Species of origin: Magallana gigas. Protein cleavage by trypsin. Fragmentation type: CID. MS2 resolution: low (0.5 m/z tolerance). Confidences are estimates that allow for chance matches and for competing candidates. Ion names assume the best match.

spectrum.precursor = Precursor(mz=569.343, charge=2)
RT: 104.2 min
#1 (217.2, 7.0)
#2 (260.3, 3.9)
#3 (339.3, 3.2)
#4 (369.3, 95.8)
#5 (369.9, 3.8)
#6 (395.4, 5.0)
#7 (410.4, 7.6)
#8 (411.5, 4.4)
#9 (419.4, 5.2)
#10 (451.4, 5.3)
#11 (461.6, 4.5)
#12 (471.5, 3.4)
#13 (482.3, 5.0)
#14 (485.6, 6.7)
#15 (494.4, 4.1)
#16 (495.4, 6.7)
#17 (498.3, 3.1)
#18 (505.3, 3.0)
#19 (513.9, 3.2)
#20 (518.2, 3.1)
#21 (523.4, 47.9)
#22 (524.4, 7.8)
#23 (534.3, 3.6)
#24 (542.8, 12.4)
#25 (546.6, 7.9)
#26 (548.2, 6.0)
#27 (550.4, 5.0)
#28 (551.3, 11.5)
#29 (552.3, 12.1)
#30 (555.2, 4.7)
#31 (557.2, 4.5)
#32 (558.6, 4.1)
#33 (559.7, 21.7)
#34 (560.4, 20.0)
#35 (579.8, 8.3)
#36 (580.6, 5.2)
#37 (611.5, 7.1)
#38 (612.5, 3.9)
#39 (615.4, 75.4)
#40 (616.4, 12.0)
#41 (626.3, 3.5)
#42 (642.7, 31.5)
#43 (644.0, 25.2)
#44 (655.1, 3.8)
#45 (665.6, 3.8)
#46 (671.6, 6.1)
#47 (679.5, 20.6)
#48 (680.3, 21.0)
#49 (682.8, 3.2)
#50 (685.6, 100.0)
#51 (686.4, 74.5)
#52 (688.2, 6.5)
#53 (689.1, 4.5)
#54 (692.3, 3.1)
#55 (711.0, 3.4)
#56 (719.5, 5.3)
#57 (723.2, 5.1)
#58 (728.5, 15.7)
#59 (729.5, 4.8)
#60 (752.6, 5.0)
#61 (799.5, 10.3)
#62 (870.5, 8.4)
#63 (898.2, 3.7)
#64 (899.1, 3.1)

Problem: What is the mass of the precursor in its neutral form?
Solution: From (m/z − 1.00728) × 2 we get 1136.671 Da.

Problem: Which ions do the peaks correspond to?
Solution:
y3 419.4
y5 615.4
y6 728.5
y7 799.5
y8 870.5
b4 339.3
b5 410.4
b6 523.4
b8 719.5
b6-H2O 505.3
prec-H2O++ 560.4
b6 isotope 524.4
y5 isotope 616.4
y6 isotope 729.5

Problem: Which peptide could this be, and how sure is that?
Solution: GPIAALPVPFR
P(correct): 0.99

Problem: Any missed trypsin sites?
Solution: The peptide contains none.

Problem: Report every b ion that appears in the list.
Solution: b4, b5, b6 and b8.

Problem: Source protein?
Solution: Hcy-binding domain-containing protein (A0A8W8LQ87), residues 263 to 273; it is shared, with other genes numbering 7.

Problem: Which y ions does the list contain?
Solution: y3, y5, y6, y7 and y8.